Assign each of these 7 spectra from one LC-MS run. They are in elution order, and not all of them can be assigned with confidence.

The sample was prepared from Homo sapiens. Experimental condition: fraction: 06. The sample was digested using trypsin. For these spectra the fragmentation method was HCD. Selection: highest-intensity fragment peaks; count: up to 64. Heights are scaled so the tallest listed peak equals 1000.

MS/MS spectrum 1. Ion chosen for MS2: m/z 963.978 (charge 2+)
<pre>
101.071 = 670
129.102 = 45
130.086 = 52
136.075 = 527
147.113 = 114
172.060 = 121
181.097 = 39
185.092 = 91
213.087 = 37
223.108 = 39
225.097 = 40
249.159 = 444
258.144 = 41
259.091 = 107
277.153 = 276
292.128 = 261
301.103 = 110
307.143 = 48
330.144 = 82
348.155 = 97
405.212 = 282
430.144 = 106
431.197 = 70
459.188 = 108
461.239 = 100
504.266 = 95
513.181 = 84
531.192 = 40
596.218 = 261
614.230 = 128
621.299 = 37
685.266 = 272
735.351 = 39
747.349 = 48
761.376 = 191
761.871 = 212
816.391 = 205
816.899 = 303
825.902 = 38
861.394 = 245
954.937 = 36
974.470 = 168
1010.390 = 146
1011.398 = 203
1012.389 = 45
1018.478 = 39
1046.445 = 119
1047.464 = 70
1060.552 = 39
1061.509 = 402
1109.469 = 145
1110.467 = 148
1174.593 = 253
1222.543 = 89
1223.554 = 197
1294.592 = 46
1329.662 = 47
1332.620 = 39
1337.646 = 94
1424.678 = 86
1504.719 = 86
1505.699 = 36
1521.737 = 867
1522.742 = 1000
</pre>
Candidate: IYQPSYLSINNEVEEK isolated at M+1
Chance of being right: 0.90
Mods: none
Calculated monoisotopic mass: 1924.9418 Da
Cleavages seen: 12 of 15
Protein: Mitogen-activated protein kinase kinase kinase 5 (MAP3K5, Q99683)
Annotated peaks: 101.071 immonium Q; 129.102 y1-H2O; 130.086 y1-NH3; 136.075 immonium Y; 147.113 y1; 185.092 internal PS; 249.159 a2; 258.144 y2-H2O; 259.091 internal EE; 277.153 b2; 292.128 internal YQ; 330.144 internal PSY-H2O; 348.155 internal PSY; 405.212 b3; 461.239 internal PSYL; 504.266 y4; 747.349 y6; 761.376 y13 2+; 761.871 y13 2+ isotope; 816.391 y14-H2O 2+; 816.899 y14-NH3 2+; 861.394 y7; 974.470 y8; 1061.509 y9; 1174.593 y10; 1337.646 y11; 1424.678 y12; 1504.719 b13-NH3; 1521.737 b13; 1522.742 b13 isotope

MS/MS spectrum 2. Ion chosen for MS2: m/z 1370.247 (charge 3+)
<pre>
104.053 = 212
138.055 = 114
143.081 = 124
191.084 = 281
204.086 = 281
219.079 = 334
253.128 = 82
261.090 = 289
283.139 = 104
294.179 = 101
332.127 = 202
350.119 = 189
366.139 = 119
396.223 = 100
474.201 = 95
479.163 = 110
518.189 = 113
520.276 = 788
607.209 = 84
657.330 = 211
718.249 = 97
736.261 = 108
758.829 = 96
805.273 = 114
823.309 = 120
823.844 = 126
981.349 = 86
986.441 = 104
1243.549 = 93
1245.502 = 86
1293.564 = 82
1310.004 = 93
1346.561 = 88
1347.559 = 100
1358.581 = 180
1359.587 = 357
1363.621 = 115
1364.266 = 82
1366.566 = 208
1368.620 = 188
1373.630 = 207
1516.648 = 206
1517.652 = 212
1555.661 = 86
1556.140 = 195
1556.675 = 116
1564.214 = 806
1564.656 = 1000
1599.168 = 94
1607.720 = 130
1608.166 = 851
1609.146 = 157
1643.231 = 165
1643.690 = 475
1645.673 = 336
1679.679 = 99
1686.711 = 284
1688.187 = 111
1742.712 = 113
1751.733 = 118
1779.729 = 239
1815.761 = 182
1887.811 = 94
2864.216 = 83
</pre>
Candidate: SMMEAGESASPAN[Deamidated]ILEDDNEEEIESADQEEEAHPEFK
Chance of being right: 0.85
Mods: deamidation on N13
Calculated monoisotopic mass: 4107.6845 Da
Cleavages seen: 20 of 36
Protein: 1-phosphatidylinositol 4,5-bisphosphate phosphodiesterase beta-4 (PLCB4, Q15147)
Annotated peaks: 104.053 immonium M; 191.084 a2; 219.079 b2; 261.090 internal ME; 294.179 y2; 332.127 internal MEA; 350.119 b3; 479.163 b4; 520.276 y4; 607.209 b6; 657.330 y5; 718.249 b7-H2O; 736.261 b7; 758.829 y13 2+; 805.273 b8-H2O; 981.349 b10; 986.441 y8; 1243.549 y10; 1245.502 y21 2+; 1310.004 y22 2+; 1358.581 y11; 1366.566 y23 2+; 1516.648 y13; 1517.652 y13 isotope; 1555.661 y27-H2O 2+; 1556.140 y27-NH3 2+; 1564.656 y27 2+; 1599.168 y28-H2O 2+; 1608.166 y28 2+; 1643.690 y29 2+; 1645.673 y14; 1742.712 y31-H2O 2+; 1751.733 y31 2+; 1815.761 y33 2+; 1887.811 y16

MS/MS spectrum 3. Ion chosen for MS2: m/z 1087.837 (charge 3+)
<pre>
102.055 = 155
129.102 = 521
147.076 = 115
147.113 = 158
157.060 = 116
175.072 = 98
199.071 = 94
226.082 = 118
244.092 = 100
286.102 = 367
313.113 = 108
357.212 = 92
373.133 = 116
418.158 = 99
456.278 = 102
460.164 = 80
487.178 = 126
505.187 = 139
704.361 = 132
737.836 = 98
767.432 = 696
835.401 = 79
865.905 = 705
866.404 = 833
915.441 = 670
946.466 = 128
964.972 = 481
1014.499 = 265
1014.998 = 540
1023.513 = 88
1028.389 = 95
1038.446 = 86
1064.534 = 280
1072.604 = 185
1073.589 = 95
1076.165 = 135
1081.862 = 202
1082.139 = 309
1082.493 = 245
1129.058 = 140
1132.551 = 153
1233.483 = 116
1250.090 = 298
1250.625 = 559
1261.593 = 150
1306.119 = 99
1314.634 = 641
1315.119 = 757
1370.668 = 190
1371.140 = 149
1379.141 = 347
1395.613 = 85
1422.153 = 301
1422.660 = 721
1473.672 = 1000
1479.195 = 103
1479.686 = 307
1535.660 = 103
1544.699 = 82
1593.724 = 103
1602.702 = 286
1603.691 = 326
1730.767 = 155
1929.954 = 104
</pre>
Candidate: SSENSQEDQEVVVVKEPDEGELEEEWLK isolated at M+1
Chance of being right: 0.85
Mods: none
Calculated monoisotopic mass: 3259.4892 Da
Cleavages seen: 16 of 27
Protein: Rho GTPase-activating protein 18 (ARHGAP18, Q8N392)
Annotated peaks: 102.055 immonium E; 129.102 y1-H2O; 147.076 a2; 147.113 y1; 157.060 b2-H2O; 175.072 b2; 226.082 internal EN-H2O; 244.092 internal EN; 286.102 b3-H2O; 357.212 internal VKE; 373.133 internal QED; 418.158 b4; 456.278 internal VVKE; 460.164 internal SQED; 487.178 b5-H2O; 505.187 b5; 704.361 y5; 865.905 y14 2+; 866.404 y14 2+ isotope; 915.441 y15 2+; 964.972 y16 2+; 1014.499 y17 2+; 1014.998 y17 2+ isotope; 1132.551 y9; 1233.483 b11; 1250.090 y21 2+; 1261.593 y10; 1306.119 y22-NH3 2+; 1314.634 y22 2+; 1422.153 y24 2+; 1422.660 y24 2+ isotope; 1473.672 y12; 1479.195 y25 2+; 1479.686 y25 2+ isotope; 1602.702 y13

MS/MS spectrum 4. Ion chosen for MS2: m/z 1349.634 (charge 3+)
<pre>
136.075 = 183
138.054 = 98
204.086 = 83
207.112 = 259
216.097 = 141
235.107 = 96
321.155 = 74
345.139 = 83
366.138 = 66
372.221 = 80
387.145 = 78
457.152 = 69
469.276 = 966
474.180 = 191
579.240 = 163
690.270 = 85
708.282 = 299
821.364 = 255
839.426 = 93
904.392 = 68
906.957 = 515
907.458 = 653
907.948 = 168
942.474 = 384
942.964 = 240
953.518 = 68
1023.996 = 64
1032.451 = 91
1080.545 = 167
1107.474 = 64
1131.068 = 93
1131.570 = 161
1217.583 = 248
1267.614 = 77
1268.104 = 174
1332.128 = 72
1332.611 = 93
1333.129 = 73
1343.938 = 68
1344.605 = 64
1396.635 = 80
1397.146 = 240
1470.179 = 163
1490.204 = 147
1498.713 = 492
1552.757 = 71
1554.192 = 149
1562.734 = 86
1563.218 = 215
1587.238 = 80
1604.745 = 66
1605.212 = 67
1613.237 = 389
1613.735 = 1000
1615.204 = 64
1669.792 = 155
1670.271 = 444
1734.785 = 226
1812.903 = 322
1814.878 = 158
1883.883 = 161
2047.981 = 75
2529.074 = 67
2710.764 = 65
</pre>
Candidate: AYSQEEITQGFEETGDTLYAPYSTHFQLQNQPPQK isolated at M+1
Chance of being right: 0.90
Mods: none
Calculated monoisotopic mass: 4044.8654 Da
Cleavages seen: 19 of 34
Protein: Retinoic acid-induced protein 3 (GPRC5A, Q8NFJ5)
Annotated peaks: 136.075 immonium Y; 207.112 a2; 216.097 internal SQ; 235.107 b2; 345.139 internal SQE; 372.221 y3; 469.276 y4; 474.180 internal SQEE; 579.240 b5; 690.270 b6-H2O; 708.282 b6; 821.364 b7; 839.426 y7; 904.392 b8-H2O; 906.957 y15 2+; 907.458 y15 2+ isotope; 942.474 y16 2+; 1023.996 y17 2+; 1032.451 b9-H2O; 1080.545 y18 2+; 1107.474 b10; 1131.068 y19 2+; 1131.570 y19 2+ isotope; 1267.614 y22 2+; 1332.128 y23 2+; 1396.635 y24 2+; 1397.146 y24 2+ isotope; 1470.179 y25 2+; 1490.204 y26-NH3 2+; 1498.713 y26 2+; 1552.757 y13; 1554.192 y27-NH3 2+; 1562.734 y27 2+; 1604.745 y28-NH3 2+; 1613.237 y28 2+; 1613.735 y28 2+ isotope; 1669.792 y29 2+; 1812.903 y15

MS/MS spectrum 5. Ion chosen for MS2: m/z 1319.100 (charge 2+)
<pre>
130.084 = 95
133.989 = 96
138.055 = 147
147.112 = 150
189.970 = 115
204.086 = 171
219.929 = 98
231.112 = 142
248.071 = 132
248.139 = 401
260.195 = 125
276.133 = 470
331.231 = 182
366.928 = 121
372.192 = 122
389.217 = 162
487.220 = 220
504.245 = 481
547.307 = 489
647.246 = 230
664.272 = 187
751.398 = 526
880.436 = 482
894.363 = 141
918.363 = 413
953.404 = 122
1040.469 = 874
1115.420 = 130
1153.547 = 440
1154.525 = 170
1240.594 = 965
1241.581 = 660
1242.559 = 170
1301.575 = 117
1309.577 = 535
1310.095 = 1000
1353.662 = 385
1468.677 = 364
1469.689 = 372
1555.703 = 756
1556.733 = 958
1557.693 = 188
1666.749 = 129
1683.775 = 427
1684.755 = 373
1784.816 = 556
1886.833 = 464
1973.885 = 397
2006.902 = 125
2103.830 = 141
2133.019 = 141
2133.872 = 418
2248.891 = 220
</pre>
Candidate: QFLDC[Carbamidomethyl]STTQSDLSLC[Carbamidomethyl]EGFSEALK isolated at M+1
Chance of being right: 0.90
Mods: carbamidomethylation on C5 and carbamidomethylation on C15
Calculated monoisotopic mass: 2635.1782 Da
Cleavages seen: 18 of 22
Protein: Coiled-coil-helix-coiled-coil-helix domain-containing protein 10, mitochondrial (CHCHD10, Q8WYQ3)
Annotated peaks: 130.084 y1-NH3; 147.112 y1; 248.071 internal C[Carbamidomethyl]S; 248.139 a2; 260.195 y2; 276.133 b2; 331.231 y3; 372.192 b3-NH3; 389.217 b3; 487.220 b4-NH3; 504.245 b4; 547.307 y5; 647.246 b5-NH3; 664.272 b5; 751.398 y7; 880.436 y8; 953.404 b8; 1040.469 y9; 1153.547 y10; 1240.594 y11; 1309.577 prec-H2O 2+; 1310.095 prec-NH3 2+; 1353.662 y12; 1468.677 y13; 1469.689 y13 isotope; 1555.703 y14; 1666.749 y15-NH3; 1683.775 y15; 1784.816 y16

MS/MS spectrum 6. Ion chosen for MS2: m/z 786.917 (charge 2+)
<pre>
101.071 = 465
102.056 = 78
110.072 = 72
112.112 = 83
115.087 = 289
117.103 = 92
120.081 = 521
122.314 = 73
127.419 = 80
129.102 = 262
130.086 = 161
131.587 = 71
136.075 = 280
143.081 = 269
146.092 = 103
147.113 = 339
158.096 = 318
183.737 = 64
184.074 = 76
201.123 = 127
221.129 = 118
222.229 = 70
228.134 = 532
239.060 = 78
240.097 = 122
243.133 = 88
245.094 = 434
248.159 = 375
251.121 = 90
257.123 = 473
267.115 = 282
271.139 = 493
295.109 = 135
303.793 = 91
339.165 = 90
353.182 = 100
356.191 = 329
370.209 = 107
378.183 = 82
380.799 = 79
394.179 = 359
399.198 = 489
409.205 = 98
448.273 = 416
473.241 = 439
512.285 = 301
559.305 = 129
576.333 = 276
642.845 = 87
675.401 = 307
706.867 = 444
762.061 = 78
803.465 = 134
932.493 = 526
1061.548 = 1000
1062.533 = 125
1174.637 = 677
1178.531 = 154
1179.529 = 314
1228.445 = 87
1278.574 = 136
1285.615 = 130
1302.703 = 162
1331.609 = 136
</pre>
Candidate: [Carbamyl]-VQQLEEQVQSLTK
Chance of being right: 0.99
Mods: carbamylation on the N-terminus
Calculated monoisotopic mass: 1571.8155 Da
Cleavages seen: 11 of 12
Protein: EMILIN-1 (EMILIN1, Q9Y6C2)
Annotated peaks: 101.071 immonium Q; 102.056 immonium E; 115.087 a1; 129.102 y1-H2O; 130.086 y1-NH3; 143.081 b1; 147.113 y1; 201.123 internal SL; 228.134 internal QV; 243.133 internal LE; 248.159 y2; 257.123 internal QQ; 271.139 b2; 356.191 internal QVQ; 370.209 internal QQL; 399.198 b3; 448.273 y4; 512.285 b4; 559.305 y5-NH3; 576.333 y5; 642.845 y11-H2O 2+; 675.401 y6; 706.867 y12-H2O 2+; 803.465 y7; 932.493 y8; 1061.548 y9; 1174.637 y10; 1302.703 y11

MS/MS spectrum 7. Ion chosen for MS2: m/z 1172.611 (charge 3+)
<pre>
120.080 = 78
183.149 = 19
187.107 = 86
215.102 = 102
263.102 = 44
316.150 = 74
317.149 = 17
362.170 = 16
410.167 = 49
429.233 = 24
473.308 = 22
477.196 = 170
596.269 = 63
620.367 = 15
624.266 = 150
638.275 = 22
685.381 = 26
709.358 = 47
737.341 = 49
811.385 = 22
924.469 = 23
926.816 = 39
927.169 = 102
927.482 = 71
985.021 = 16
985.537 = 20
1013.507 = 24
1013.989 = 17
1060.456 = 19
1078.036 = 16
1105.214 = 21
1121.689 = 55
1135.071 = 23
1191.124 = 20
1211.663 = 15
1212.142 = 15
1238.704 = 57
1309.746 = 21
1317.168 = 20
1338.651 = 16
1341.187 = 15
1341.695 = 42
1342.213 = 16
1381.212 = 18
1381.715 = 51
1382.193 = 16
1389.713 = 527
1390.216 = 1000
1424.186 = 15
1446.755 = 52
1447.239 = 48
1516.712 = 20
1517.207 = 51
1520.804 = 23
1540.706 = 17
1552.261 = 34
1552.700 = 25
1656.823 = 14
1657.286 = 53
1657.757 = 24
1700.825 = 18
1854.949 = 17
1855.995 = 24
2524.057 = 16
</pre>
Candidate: DVFDFIPGSDQLNVISC[Carbamidomethyl]QGLAPSQGRPGLSLVK isolated at M+1
Chance of being right: 0.35
Other candidates: DVFDFIPGSDQLNVISC[Carbamidomethyl]Q[Deamidated]GLAPSQGRPGLSLVK [0.30]; DVFDFIPGSDQLN[Deamidated]VISC[Carbamidomethyl]QGLAPSQGRPGLSLVK [0.10]; DVFDFIPGSDQ[Deamidated]LNVISC[Carbamidomethyl]QGLAPSQGRPGLSLVK [0.10]
Protein: Collagen alpha-1(VI) chain (COL6A1, P12109)
Annotated peaks for the leading candidate: 120.080 immonium F; 187.107 a2; 215.102 b2; 362.170 b3; 410.167 internal FDF; 477.196 b4; 596.269 a5; 624.266 b5; 737.341 b6; 1211.663 y23 2+; 1238.704 y12; 1309.746 y13; 1341.187 y26 2+; 1341.695 y26 2+ isotope; 1381.212 y27-NH3 2+; 1381.715 y27-NH3 2+ isotope; 1389.713 y27 2+; 1390.216 y27 2+ isotope; 1854.949 y18